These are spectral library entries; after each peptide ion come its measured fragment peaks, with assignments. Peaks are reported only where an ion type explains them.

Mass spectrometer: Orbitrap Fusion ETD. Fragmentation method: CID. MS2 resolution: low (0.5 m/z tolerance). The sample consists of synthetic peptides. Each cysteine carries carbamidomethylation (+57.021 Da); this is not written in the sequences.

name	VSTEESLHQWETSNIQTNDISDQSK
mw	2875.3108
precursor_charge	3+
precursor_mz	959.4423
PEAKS
477.31 : 9 "y(4)"
564.24 : 35 "y(5)"
565.22 : 8 "y(5) isotope"
568.34 : 5 "y(10)++"
677.50 : 9 "y(6)"
682.05 : 7 "y(12)++"
716.57 : 10 "y(13)-H2O++"
725.39 : 6 "y(13)++"
775.90 : 16 "y(14)++"
792.37 : 13 "y(7)"
806.00 : 23 "b(14)-H2O++"
815.13 : 29 "b(14)++"
831.39 : 6 "y(15)-H2O++"
840.60 : 5 "y(15)++"
871.57 : 100 "b(15)++"
888.50 : 5 "y(8)-H2O"
906.44 : 25 "y(8)"
907.44 : 10 "y(8) isotope"
926.69 : 14 "y(24)+++ or b(16)-H2O++"
933.62 : 8 "y(16)++"
935.63 : 41 "b(16)++"
986.15 : 9 "b(17)++"
994.49 : 6 "b(9)-NH3"
1007.48 : 51 "y(9)"
1008.43 : 25 "y(9) isotope"
1011.50 : 5 "b(9)"
1043.22 : 9 "b(18)++"
1100.67 : 20 "b(19)++"
1117.50 : 12 "y(10)-H2O"
1118.49 : 24 "y(10)-NH3"
1119.55 : 7 "y(10)-NH3 isotope"
1135.52 : 54 "y(10)"
1136.57 : 25 "y(10) isotope"
1148.29 : 20 "b(20)-H2O++"
1157.24 : 33 "b(20)++"
1197.56 : 11 "b(10)"
1200.79 : 13 "b(21)++"
1248.62 : 16 "y(11)"
1249.61 : 10 "y(11) isotope"
1322.37 : 18 "b(23)++"
1326.63 : 21 "b(11)"
1327.62 : 9 "b(11) isotope"
1362.58 : 8 "y(12)"
1365.81 : 12 "b(24)++"
1628.68 : 7 "b(14)"
1741.86 : 6 "b(15)"
1742.79 : 5 "b(15) isotope"
//
Probability correct: 99%

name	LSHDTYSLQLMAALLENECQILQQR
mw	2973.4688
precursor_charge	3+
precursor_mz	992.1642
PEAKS
303.16 : 7 "y(2)"
431.21 : 45 "y(3)"
432.26 : 6 "y(3) isotope"
527.31 : 3 "y(4)-NH3"
544.33 : 40 "y(4)"
545.42 : 8 "y(4) isotope"
657.36 : 16 "y(5)"
658.32 : 6 "y(5) isotope"
707.52 : 9 "b(13)-H2O++"
785.43 : 9 "y(6)"
917.41 : 5 "b(8)"
928.49 : 3 "y(7)-NH3"
945.45 : 15 "y(7)"
946.47 : 6 "y(7) isotope"
1015.68 : 9 "b(18)++"
1045.55 : 3 "b(9)"
1074.48 : 5 "y(8)"
1075.52 : 3 "y(8) isotope"
1150.80 : 11 "b(20)-H2O++"
1158.53 : 5 "b(10)"
1159.76 : 18 "b(20)++"
1171.58 : 6 "y(9)-NH3"
1188.57 : 13 "y(9)"
1189.65 : 8 "y(9) isotope"
1206.91 : 9 "b(21)-H2O++"
1216.37 : 61 "b(21)++"
1263.88 : 25 "b(22)-H2O++"
1272.87 : 100 "b(22)++"
1300.62 : 7 "y(10)-NH3"
1301.55 : 5 "y(10)-NH3 isotope"
1317.60 : 12 "y(10)"
1318.60 : 9 "y(10) isotope"
1327.89 : 14 "b(23)-H2O++"
1336.89 : 60 "b(23)++"
1400.99 : 28 "b(24)++"
1430.77 : 5 "y(11)"
1431.69 : 7 "b(13)"
1432.66 : 4 "b(13) isotope"
1544.76 : 5 "b(14)"
1545.80 : 3 "b(14) isotope"
1657.96 : 3 "b(15)"
//
Probability correct: 99%

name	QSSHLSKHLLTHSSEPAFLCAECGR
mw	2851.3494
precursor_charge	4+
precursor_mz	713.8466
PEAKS
392.17 : 15 "y(3)"
521.19 : 39 "y(4)"
522.24 : 17 "y(4) isotope"
592.30 : 58 "y(5)"
593.24 : 21 "y(5) isotope"
663.70 : 90 "b(18)+++"
685.56 : 14 "b(12)++"
701.23 : 99 "b(19)+++"
752.27 : 95 "y(6)"
753.25 : 25 "y(6) isotope"
754.61 : 72 "b(20)+++"
778.37 : 38 "b(21)+++"
865.31 : 24 "y(7)"
866.35 : 10 "y(7) isotope"
921.23 : 41 "b(17)++"
994.76 : 100 "b(18)++"
1051.33 : 51 "b(19)++"
//
Probability correct: 99%

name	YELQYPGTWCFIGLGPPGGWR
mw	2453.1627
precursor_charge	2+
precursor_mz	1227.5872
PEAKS
534.28 : 4 "b(4)"
572.29 : 3 "y(5)"
652.37 : 5 "y(6)-NH3"
669.36 : 33 "y(6)"
670.35 : 9 "y(6) isotope"
679.38 : 4 "b(5)-H2O"
697.39 : 16 "b(5)"
698.39 : 6 "b(5) isotope"
709.41 : 3 "y(7)-NH3"
726.40 : 60 "y(7)"
727.41 : 20 "y(7) isotope"
839.50 : 10 "y(8)"
840.47 : 3 "y(8) isotope"
879.65 : 32 "y(16)++"
896.53 : 60 "y(9)"
897.48 : 36 "y(9) isotope"
952.47 : 5 "b(8)"
961.24 : 34 "y(17)++"
1009.57 : 11 "y(10)"
1010.58 : 5 "y(10) isotope"
1081.86 : 11 "y(19)++"
1120.56 : 5 "b(9)-H2O"
1138.53 : 8 "b(9)"
1156.65 : 10 "y(11)"
1157.63 : 6 "y(11) isotope"
1298.56 : 4 "b(10)"
1299.57 : 4 "y(12)-NH3"
1316.66 : 20 "y(12)"
1317.65 : 16 "y(12) isotope"
1445.64 : 4 "b(11)"
1502.75 : 15 "y(13)"
1503.75 : 12 "y(13) isotope"
1540.67 : 5 "b(12)-H2O"
1558.67 : 18 "b(12)"
1559.66 : 15 "b(12) isotope"
1603.77 : 4 "y(14)"
1604.72 : 4 "y(14) isotope"
1615.70 : 4 "b(13)"
1616.67 : 3 "b(13) isotope"
1660.82 : 5 "y(15)"
1661.75 : 4 "y(15) isotope"
1710.80 : 5 "b(14)-H2O"
1711.77 : 7 "b(14)-NH3"
1728.83 : 21 "b(14)"
1729.76 : 22 "b(14) isotope"
1739.79 : 4 "y(16)-H2O"
1757.81 : 100 "y(16)"
1758.80 : 98 "y(16) isotope"
1767.75 : 3 "b(15)-H2O"
1785.77 : 11 "b(15)"
1786.81 : 11 "b(15) isotope"
1920.79 : 11 "y(17)"
1921.80 : 12 "y(17) isotope"
//
Probability correct: 99%

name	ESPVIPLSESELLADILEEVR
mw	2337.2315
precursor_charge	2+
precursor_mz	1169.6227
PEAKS
395.15 : 6 "b(4)-H2O"
403.31 : 2 "y(3)"
413.20 : 4 "b(4)"
498.26 : 3 "a(5)"
508.29 : 5 "b(5)-H2O"
526.33 : 16 "b(5)"
527.38 : 4 "b(5) isotope"
532.33 : 8 "y(4)"
533.31 : 2 "y(4) isotope"
645.36 : 10 "y(5)"
646.37 : 3 "y(5) isotope"
736.49 : 3 "b(7)"
758.43 : 10 "y(6)"
759.44 : 5 "y(6) isotope"
823.54 : 3 "b(8)"
873.47 : 24 "y(7)"
874.45 : 8 "y(7) isotope"
907.28 : 32 "y(16)++"
934.55 : 3 "b(9)-H2O"
944.51 : 34 "y(8)"
945.49 : 13 "y(8) isotope"
952.48 : 4 "b(9)"
953.44 : 3 "b(9) isotope"
963.72 : 17 "y(17)++"
1057.62 : 22 "y(9)"
1058.59 : 9 "y(9) isotope"
1061.80 : 46 "y(19)++"
1263.67 : 3 "b(12)-H2O"
1264.65 : 3 "b(12)-H2O isotope"
1281.64 : 9 "b(12)"
1299.69 : 5 "y(11)"
1300.76 : 3 "y(11) isotope"
1376.70 : 4 "b(13)-H2O"
1386.76 : 14 "y(12)"
1387.83 : 7 "y(12) isotope"
1394.73 : 12 "b(13)"
1395.75 : 9 "b(13) isotope"
1447.80 : 4 "b(14)-H2O"
1448.77 : 2 "b(14)-H2O isotope"
1465.76 : 7 "b(14)"
1466.75 : 5 "b(14) isotope"
1515.80 : 5 "y(13)"
1516.80 : 6 "y(13) isotope"
1580.80 : 5 "b(15)"
1581.82 : 3 "b(15) isotope"
1602.79 : 9 "y(14)"
1603.79 : 7 "y(14) isotope"
1693.87 : 6 "b(16)"
1694.89 : 3 "b(16) isotope"
1715.93 : 2 "y(15)"
1794.95 : 2 "y(16)-H2O"
1806.95 : 3 "b(17)"
1807.94 : 3 "b(17) isotope"
1812.94 : 100 "y(16)"
1813.93 : 85 "y(16) isotope"
//
Probability correct: 99%

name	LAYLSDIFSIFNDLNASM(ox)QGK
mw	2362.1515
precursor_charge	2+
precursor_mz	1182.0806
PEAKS
566.22 : 16 "y(5)"
637.33 : 23 "y(6)"
663.38 : 19 "b(6)"
751.24 : 15 "y(7)"
776.35 : 19 "b(7)"
923.50 : 28 "b(8)"
979.55 : 16 "y(9)"
1093.61 : 50 "y(10)"
1094.52 : 20 "y(10) isotope"
1105.61 : 55 "b(10)-H2O"
1106.60 : 18 "b(10)-H2O isotope"
1123.65 : 19 "b(10)"
1173.31 : 14 "parent-H2O++"
1240.56 : 100 "y(11)"
1241.54 : 52 "y(11) isotope"
1353.77 : 18 "y(12)"
1440.72 : 44 "y(13)"
1441.66 : 28 "y(13) isotope"
1587.73 : 27 "y(14)"
//
Probability correct: 99%